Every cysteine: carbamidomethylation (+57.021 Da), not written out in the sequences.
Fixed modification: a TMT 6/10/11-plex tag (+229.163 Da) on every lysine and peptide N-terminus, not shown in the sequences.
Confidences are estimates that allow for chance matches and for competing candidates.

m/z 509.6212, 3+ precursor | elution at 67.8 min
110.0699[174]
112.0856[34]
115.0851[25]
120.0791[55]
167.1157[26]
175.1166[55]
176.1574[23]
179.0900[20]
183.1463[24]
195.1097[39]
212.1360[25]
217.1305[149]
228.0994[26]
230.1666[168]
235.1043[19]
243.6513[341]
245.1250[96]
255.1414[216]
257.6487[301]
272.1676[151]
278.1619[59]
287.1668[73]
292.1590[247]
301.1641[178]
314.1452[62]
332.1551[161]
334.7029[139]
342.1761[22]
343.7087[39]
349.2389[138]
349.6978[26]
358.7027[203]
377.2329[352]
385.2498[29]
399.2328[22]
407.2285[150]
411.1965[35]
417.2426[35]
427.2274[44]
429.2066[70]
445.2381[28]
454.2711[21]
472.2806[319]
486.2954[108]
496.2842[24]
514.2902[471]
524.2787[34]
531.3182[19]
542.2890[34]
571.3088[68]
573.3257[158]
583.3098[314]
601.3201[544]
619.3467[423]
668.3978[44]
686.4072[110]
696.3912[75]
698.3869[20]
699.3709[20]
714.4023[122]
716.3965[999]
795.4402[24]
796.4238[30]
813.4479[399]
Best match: FHSLPPFSIPR - 0.99
Elemental formula: C71[13C]4H112N17[15N]O16
Monoisotopic mass: 1525.8608 Da
Mass error: -12.5 ppm
Cleavages seen: 10 of 10
Protein: Membrane-associated phosphatidylinositol transfer protein 2 (Pitpnm2, Q6ZPQ6)
Position in protein: 763-773
Organism: Mus musculus
Order not shown by the fragments: none
Explained peaks: 175.1166 is y1, 272.1676 is y2, 385.2498 is y3, 472.2806 is y4, 619.3467 is y5, 716.3965 is y6, 358.7027 is y6^2, 813.4479 is y7, 407.2285 is y7^2, 377.2329 is b1, 514.2902 is b2, 257.6487 is b2^2, 601.3201 is b3, 301.1641 is b3^2, 714.4023 is b4, 255.1414 is y2-NH3, 454.2711 is y4-H2O, 698.3869 is y6-H2O, 699.3709 is y6-NH3, 349.6978 is y6-H2O^2, 795.4402 is y7-H2O, 796.4238 is y7-NH3, 496.2842 is b2-H2O, 583.3098 is b3-H2O, 292.1590 is b3-H2O^2, 696.3912 is b4-H2O, 349.2389 is a1, 486.2954 is a2, 573.3257 is a3, 686.4072 is a4, 167.1157 is internal PP-CO, 195.1097 is internal PP, 217.1305 is internal PF-CO, 235.1043 is internal FS, 245.1250 is internal PF, 314.1452 is internal PFS-H2O, 332.1551 is internal PFS, 342.1761 is internal PPF, 429.2066 is internal PPFS, 445.2381 is internal PFSI, 542.2890 is internal PPFSI, 110.0699 is imm(H), 112.0856 is imm(R-NH3), 120.0791 is imm(F), 230.1666 is tag ion

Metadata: The sample was taken from Mus musculus. Recorded for this sample: run type: fraction series; material: striatum; mixed conditions: vehicle + L-dopa and sitagliptin + L-dopa; fraction: fraction 07. The peptides come from proteins digested with trypsin. Note that the data were acquired on Orbitrap Exploris 240 with HCD fragmentation.